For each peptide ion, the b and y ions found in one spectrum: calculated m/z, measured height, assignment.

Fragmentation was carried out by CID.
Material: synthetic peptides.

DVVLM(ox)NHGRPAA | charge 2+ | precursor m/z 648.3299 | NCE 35
215.103|8 b_2
258.145|29 y_3
314.171|25 b_3
413.200|8 b_7(2+)
414.246|12 y_4
427.255|12 b_4
435.206|7 y_8(2+)
441.711|4 b_8(2+)
471.267|71 y_5
491.748|53 y_9(2+)
519.761|49 b_9(2+)
541.282|100 y_10(2+)
568.287|12 b_10(2+)
574.291|12 b_5
590.816|86 y_11(2+)
603.806|96 b_11(2+)
608.326|48 y_6
688.333|7 b_6
722.369|36 y_7
825.392|27 b_7
869.405|30 y_8
882.414|18 b_8
982.489|25 y_9
1038.515|70 b_9

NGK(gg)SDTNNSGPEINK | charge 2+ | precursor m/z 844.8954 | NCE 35
261.156|20 y_2
374.240|18 y_3
414.210|45 b_3
473.205|1 b_8(2+)
501.242|14 b_4
503.282|2 y_4
537.265|2 y_10(2+)
600.335|35 y_5
616.269|17 b_5
638.294|3 y_12(2+)
657.357|46 y_6
658.279|11 b_12(2+)
714.821|3 b_13(2+)
717.316|8 b_6
744.389|37 y_7
759.363|25 y_13(2+)
771.843|8 b_14(2+)
787.874|88 y_14(2+)
831.359|7 b_7
858.432|16 y_8
945.402|13 b_8
972.474|22 y_9
1032.434|18 b_9
1073.522|48 y_10
1089.456|19 b_10
1188.549|37 y_11
1275.581|100 y_12
1315.551|13 b_12
1428.635|24 b_13
1542.678|9 b_14

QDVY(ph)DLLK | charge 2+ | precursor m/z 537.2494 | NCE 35
244.093|5 b_2
260.197|18 y_2
343.161|8 b_3
373.281|15 y_3
415.707|100 y_6(2+)
473.220|2 y_7(2+)
488.308|27 y_4
701.218|4 b_5
731.338|73 y_5
814.302|2 b_6
830.406|21 y_6
927.386|5 b_7
945.433|3 y_7

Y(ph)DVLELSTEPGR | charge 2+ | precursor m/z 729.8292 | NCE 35
329.193|80 y_3
359.064|5 b_2
444.725|1 y_8(2+)
458.236|56 y_4
550.801|6 y_10(2+)
559.283|32 y_5
571.216|21 b_4
608.314|4 y_11(2+)
646.315|100 y_6
700.259|50 b_5
759.400|72 y_7
813.343|60 b_6
888.442|55 y_8
900.375|15 b_7
1001.526|39 y_9
1100.595|4 y_10
1130.465|53 b_9
1227.518|1 b_10
1284.540|3 b_11

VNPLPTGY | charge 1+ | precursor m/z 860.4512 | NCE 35
311.171|1 b_3
340.150|2 y_3
424.255|9 b_4
437.203|87 y_4
550.287|1 y_5
622.356|3 b_6
647.340|100 y_6
679.377|10 b_7
761.383|3 y_7

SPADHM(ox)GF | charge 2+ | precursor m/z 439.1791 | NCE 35
166.086|8 y_1
185.092|18 b_2
223.108|7 y_2
256.129|8 b_3
328.129|5 b_6(2+)
347.137|18 y_6(2+)
356.640|11 b_7(2+)
370.143|14 y_3
371.156|8 b_4
395.663|100 y_7(2+)
507.202|8 y_4
508.215|13 b_5
622.229|20 y_5
655.250|8 b_6
693.266|56 y_6
712.272|10 b_7
790.319|3 y_7

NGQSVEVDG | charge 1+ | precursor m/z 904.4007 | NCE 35
300.130|1 b_3
387.162|8 b_4
486.231|12 b_5
518.246|2 y_5
605.278|10 y_6
615.273|31 b_6
714.342|66 b_7
790.358|9 y_8
829.369|100 b_8

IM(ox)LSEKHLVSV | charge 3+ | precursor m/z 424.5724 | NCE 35
205.118|37 y_2
261.127|21 b_2
304.187|3 y_3
341.716|17 y_6(2+)
374.211|10 b_3
406.237|5 y_7(2+)
428.223|3 b_7(2+)
449.753|9 y_8(2+)
461.243|1 b_4
484.765|34 b_8(2+)
506.295|97 y_9(2+)
534.299|100 b_9(2+)
554.330|5 y_5
577.816|63 b_10(2+)
579.813|77 y_10(2+)
590.285|4 b_5
682.425|1 y_6
855.439|1 b_7

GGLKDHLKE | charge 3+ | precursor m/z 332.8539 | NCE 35
115.050|11 b_2
148.060|20 y_1
228.134|7 b_3
263.653|53 y_4(2+)
276.155|18 y_2
304.661|58 b_6(2+)
321.166|100 y_5(2+)
356.229|7 b_4
361.203|11 b_7(2+)
385.214|64 y_6(2+)
389.239|42 y_3
425.251|69 b_8(2+)
441.756|87 y_7(2+)
470.267|24 y_8(2+)
471.256|22 b_5
526.298|7 y_4
608.315|16 b_6
641.325|9 y_5
721.399|9 b_7

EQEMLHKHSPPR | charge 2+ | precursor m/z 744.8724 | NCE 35
272.172|3 y_2
369.224|61 y_3
456.257|71 y_4
517.248|6 b_8(2+)
518.192|3 b_4
551.801|26 y_9(2+)
593.315|100 y_5
616.322|16 y_10(2+)
631.276|6 b_5
657.817|13 b_11(2+)
680.351|13 y_11(2+)
721.410|71 y_6
768.334|23 b_6
858.469|52 y_7
896.429|35 b_7
971.553|13 y_8
1102.594|26 y_9
1120.520|42 b_9
1231.636|6 y_10
1314.626|10 b_11

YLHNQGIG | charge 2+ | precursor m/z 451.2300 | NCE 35
189.123|5 y_2
246.145|1 y_3
277.155|6 b_2
357.172|12 b_6(2+)
374.203|6 y_4
414.214|100 b_3
488.246|3 y_5
528.257|4 b_4
625.305|6 y_6
656.315|8 b_5
713.337|29 b_6
826.421|1 b_7